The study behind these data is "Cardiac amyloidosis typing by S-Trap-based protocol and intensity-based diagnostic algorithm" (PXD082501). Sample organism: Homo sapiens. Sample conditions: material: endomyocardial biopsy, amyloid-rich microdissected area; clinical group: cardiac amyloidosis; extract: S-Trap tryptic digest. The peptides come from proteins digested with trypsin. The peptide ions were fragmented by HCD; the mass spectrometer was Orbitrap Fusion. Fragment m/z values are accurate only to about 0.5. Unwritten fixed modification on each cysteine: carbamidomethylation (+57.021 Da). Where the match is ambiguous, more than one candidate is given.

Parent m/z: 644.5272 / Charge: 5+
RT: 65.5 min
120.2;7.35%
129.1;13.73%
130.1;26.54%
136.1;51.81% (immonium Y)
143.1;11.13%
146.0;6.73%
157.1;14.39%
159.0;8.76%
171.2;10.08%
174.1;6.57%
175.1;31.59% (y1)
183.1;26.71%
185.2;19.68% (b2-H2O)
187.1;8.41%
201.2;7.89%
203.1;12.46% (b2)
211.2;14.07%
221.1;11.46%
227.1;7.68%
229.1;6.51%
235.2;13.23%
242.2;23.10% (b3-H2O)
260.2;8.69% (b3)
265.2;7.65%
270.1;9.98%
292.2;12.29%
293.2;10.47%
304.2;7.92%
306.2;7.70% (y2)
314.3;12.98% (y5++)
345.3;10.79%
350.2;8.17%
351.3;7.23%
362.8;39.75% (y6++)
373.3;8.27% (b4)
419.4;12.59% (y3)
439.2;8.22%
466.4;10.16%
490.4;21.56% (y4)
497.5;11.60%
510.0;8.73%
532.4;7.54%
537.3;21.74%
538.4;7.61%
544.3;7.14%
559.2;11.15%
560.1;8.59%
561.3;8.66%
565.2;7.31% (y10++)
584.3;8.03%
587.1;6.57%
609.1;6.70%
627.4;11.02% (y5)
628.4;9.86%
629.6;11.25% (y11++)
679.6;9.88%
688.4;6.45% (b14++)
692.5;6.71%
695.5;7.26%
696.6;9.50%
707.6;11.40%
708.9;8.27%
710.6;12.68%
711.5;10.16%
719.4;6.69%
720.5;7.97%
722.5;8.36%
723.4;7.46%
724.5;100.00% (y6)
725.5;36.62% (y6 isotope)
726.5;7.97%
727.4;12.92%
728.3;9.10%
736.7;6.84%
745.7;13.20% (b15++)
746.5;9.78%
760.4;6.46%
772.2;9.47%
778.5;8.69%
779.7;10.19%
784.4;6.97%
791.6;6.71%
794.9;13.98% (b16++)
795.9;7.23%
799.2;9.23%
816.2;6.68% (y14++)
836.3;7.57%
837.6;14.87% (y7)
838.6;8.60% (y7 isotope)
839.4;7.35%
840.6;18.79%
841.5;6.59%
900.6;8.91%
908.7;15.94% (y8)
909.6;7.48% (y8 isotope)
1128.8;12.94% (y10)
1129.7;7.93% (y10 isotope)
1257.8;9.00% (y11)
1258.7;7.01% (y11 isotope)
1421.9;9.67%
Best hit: TTGIVLDSGDGVTHNVPIYEGYALPHAIMR plus a sodium ion in place of a proton (+21.982 Da), site not determined (prob. 0.90)
Measured neutral mass: 3217.600 Da